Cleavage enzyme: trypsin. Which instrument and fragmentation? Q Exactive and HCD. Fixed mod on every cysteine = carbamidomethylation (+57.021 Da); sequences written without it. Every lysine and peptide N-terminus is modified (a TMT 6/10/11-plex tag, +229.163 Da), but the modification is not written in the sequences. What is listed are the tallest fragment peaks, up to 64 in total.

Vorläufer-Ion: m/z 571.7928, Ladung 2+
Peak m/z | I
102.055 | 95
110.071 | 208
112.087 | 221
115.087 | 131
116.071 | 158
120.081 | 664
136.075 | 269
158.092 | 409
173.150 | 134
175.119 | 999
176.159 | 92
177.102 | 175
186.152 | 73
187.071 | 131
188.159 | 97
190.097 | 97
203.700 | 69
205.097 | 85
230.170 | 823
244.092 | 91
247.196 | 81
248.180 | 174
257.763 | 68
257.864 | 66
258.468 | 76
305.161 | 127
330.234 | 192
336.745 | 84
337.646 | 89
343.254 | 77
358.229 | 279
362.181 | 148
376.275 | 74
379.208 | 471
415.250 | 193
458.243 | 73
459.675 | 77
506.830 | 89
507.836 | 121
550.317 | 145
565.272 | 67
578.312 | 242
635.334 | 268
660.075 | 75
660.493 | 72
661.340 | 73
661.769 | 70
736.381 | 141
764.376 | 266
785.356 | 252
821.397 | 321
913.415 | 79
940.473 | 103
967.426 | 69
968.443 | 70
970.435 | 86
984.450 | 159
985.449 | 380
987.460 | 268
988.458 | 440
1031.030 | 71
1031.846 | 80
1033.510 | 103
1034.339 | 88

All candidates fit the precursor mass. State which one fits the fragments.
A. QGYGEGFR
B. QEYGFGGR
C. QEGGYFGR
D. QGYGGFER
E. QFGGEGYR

A = QGYGEGFR. Count of matched b and y ions: 10 for A, 3 for B, 5 for C, 7 for D and 3 for E.

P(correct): 0.99
Ions assigned: Imm-E at 102.055 | Imm-R-NH3 at 112.087 | Imm-F at 120.081 | Imm-Y at 136.075 | y1-NH3 at 158.092 | y1 at 175.119 | int GF-CO at 177.102 | int GE at 187.071 | int GF at 205.097 | whole tag at 230.170 | int GEG at 244.092 | y2-NH3 at 305.161 | a1 at 330.234 | b1 at 358.229 | y3-NH3 at 362.181 | y3 at 379.208 | b2 at 415.250 | a3 at 550.317 | y5 at 565.272 | b3 at 578.312 | b4 at 635.334 | a5 at 736.381 | b5 at 764.376 | y7 at 785.356 | b6 at 821.397